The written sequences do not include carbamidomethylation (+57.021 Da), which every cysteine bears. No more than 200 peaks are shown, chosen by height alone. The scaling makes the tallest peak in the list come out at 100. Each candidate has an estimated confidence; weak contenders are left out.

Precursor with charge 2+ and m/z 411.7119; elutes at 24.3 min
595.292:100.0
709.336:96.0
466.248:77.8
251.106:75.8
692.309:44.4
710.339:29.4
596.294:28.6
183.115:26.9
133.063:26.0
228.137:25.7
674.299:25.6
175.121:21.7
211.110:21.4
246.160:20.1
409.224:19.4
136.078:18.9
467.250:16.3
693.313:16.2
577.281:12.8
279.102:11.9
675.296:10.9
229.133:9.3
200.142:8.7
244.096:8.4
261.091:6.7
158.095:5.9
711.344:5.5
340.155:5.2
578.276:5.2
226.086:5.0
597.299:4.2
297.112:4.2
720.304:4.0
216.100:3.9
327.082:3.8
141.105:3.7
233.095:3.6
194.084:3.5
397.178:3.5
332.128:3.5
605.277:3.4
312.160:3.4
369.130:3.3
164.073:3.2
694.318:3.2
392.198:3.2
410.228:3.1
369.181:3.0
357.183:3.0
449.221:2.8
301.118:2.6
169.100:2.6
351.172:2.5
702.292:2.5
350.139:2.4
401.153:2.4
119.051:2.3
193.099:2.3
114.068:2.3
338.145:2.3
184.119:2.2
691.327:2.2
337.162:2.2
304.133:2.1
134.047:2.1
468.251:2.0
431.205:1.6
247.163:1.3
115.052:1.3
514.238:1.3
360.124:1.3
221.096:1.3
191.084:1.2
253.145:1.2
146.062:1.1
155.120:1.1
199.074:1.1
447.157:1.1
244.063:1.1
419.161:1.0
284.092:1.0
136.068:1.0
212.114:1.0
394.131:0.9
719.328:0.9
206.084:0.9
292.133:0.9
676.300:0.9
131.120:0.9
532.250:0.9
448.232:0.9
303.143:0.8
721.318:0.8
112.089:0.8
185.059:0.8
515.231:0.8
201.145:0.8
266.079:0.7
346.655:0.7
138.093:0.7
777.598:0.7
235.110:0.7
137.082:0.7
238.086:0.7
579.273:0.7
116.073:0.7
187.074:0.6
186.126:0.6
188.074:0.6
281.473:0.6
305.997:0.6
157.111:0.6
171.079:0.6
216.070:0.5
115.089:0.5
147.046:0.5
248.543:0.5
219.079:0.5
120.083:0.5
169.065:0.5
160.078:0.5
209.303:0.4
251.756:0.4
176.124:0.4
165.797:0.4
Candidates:
1. LNEGYAR (prob. 99%)
Chemical formula: C35H55N11O12 | Calculated monoisotopic mass: 821.4032 Da | Mass error: +7.4 ppm | Backbone bonds with an ion: 6 of 6 | Source protein: Fructose-1,6-bisphosphatase 1 (FBP1, P09467) | Position in protein: 212-218 | Taxon: Homo sapiens | Precursor neutral mass: 821.409 Da | Order not shown by the fragments: none
Annotated peaks: 595.292 = y5 | 709.336 = y6 | 466.248 = y4 | 692.309 = y6-NH3 | 710.339 = y6 isotope | 596.294 = y5 isotope | 228.137 = b2 | 175.121 = y1 | 211.110 = b2-NH3 | 246.160 = y2 | 409.224 = y3 | 136.078 = immonium Y | 467.250 = y4 isotope | 693.313 = y6-NH3 isotope | 577.281 = y5-H2O | 229.133 = y2-NH3 | 200.142 = a2 | 244.096 = int(NE) | 158.095 = y1-NH3 | 711.344 = y6 2nd isotope | 340.155 = b3-NH3 | 226.086 = int(NE-H2O) | 597.299 = y5 2nd isotope | 216.100 = int(NE-CO) | 397.178 = b4-NH3 | 332.128 = int(EGY-H2O) | 694.318 = y6-NH3 2nd isotope | 392.198 = y3-NH3 | 410.228 = y3 isotope | 357.183 = b3 | 449.221 = y4-NH3 | 301.118 = int(NEG) | 350.139 = int(EGY) | 193.099 = int(GY-CO) | 691.327 = y6-H2O | 468.251 = y4 2nd isotope | 247.163 = y2 isotope | 221.096 = int(GY) | 212.114 = b2-NH3 isotope | 292.133 = int(GYA) | 112.089 = immonium R-NH3 | 201.145 = a2 isotope | 346.655 = y6-NH3++ | 235.110 = int(YA) | 137.082 = immonium Y isotope | 187.074 = int(EG) | 157.111 = y1-H2O | 169.065 = int(EG-H2O) | 176.124 = y1 isotope

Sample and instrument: The biological material was derived from Homo sapiens. Fragmentation | HCD.